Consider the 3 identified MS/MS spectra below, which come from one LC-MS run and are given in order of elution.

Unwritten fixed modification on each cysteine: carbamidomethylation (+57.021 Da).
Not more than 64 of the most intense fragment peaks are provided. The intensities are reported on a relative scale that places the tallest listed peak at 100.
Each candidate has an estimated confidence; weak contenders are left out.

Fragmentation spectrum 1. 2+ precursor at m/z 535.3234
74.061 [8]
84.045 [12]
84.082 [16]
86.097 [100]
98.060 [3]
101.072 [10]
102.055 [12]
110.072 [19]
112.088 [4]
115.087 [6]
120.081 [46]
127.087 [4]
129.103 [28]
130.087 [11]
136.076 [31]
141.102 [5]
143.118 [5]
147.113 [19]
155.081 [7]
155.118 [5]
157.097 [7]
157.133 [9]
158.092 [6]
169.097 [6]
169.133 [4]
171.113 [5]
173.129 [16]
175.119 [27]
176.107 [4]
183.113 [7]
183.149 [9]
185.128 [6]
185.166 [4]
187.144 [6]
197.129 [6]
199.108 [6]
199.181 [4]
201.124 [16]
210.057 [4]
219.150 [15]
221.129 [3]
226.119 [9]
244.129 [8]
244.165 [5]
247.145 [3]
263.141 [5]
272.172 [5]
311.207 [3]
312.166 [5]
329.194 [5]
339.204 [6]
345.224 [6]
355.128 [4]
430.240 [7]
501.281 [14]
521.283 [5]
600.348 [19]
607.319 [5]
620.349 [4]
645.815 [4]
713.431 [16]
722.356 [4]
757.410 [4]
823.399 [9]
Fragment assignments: 175.119 y1 +R, 329.194 y3 +PG, 430.240 y4 +T, 501.281 y5 +A, 600.348 y6 +V, 713.431 y7 +L, 157.097 b2 +GV, 244.129 b3 +S, 158.092 y1-NH3, 312.166 y3-NH3, 226.119 b3-H2O, 339.204 b4-H2O, 129.103 a2, 74.061 Imm-T, 86.097 Imm-L/I, 112.088 Imm-R-NH3
Best candidate: GVSILVATPGR
Confidence: 0.99
Elemental formula: C47H84N14O14 | Matched intensity: 40% | Taxon: Caenorhabditis elegans

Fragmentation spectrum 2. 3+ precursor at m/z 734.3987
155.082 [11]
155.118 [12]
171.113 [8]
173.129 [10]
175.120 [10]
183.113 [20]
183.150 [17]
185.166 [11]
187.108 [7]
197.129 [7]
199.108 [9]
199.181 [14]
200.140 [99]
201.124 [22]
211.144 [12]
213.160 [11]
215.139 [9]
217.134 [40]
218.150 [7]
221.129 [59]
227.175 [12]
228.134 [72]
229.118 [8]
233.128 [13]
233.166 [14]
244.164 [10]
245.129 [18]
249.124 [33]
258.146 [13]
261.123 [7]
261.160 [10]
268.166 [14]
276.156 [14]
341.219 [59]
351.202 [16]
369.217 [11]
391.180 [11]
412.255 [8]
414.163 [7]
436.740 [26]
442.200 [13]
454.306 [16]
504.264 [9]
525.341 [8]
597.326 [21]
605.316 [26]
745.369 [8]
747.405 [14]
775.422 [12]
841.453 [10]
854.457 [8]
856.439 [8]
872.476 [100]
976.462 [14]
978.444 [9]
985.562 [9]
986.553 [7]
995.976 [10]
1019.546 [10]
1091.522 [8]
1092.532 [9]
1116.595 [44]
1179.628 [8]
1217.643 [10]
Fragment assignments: 276.156 y2 +EK, 391.180 y3 +D, 504.264 y4 +I, 605.316 y5 +T, 775.422 y7 +GI, 872.476 y8 +P, 436.740 y8²⁺, 1019.546 y9 +F, 1116.595 y10 +P, 1217.643 y11 +T, 228.134 b2 +NI, 341.219 b3 +L, 454.306 b4 +I, 525.341 b5 +A, 258.146 y2-H2O, 854.457 y8-H2O, 200.140 a2, 155.082 internal PG, 171.113 internal GI, 173.129 internal VT-CO, 183.113 internal VT-H2O, 197.129 internal IT-H2O, 199.108 internal TP, 199.181 internal IL-CO, 201.124 internal VT, 215.139 internal IT, 217.134 internal PF-CO, 227.175 internal IL, 229.118 internal EV, 245.129 internal PF, 268.166 internal PGI, 369.217 internal PGIT, 597.326 internal PGITID
Best candidate: NILIASGSEVTPFPGITIDEK
Confidence: 0.99
Elemental formula: C99H161N23O33 | Matched intensity: 66% | Taxon: Caenorhabditis elegans

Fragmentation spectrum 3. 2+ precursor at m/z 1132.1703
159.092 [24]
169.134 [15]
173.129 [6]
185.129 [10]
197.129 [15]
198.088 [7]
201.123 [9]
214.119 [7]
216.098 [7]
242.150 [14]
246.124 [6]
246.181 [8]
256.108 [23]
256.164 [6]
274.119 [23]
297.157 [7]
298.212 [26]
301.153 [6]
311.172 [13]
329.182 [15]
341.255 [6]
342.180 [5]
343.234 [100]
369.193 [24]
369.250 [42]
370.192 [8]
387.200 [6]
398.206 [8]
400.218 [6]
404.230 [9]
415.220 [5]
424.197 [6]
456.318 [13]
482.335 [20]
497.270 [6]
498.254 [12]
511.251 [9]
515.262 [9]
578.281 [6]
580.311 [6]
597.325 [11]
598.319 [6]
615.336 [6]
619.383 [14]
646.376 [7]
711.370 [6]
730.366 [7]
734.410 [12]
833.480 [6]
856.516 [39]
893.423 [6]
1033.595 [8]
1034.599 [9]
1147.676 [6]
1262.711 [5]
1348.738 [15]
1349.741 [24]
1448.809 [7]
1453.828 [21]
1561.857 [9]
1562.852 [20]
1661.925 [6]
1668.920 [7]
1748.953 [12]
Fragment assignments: 646.376 y6, 856.516 y8 +PI, 1453.828 y14, 1668.920 y16 +TN, 185.129 b2 +AL, 298.212 b3 +I, 369.250 b4 +A, 482.335 b5 +I, 341.255 y3-H2O, 301.153 internal VNS, 311.172 internal NPV, 329.182 internal ITN, 398.206 internal PVNS, 498.254 internal PIASE, 597.325 internal PIASEV, 598.319 internal PVNSTV
Best candidate: ALIAIITNPVNSTVPIASEVLK
Confidence: 0.90
Elemental formula: C103H179N25O31 | Matched intensity: 30% | Taxon: Caenorhabditis elegans
Likely co-fragmented peptide: WSLQSVNVSDISLVDYIPVK [z=2] - 246.181 y2, 274.119 b2, 343.234 y3, 387.200 b3, 456.318 y4, 515.262 b4, 619.383 y5, 734.410 y6, 833.480 y7, 1033.595 y9, 1348.738 y12, 1561.857 y14

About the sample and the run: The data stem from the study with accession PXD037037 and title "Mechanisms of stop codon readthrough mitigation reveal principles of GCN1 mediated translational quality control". The study covers Caenorhabditis elegans and Homo sapiens. Enzyme: trypsin. Fragmentation by HCD; spectra measured on Q Exactive HF.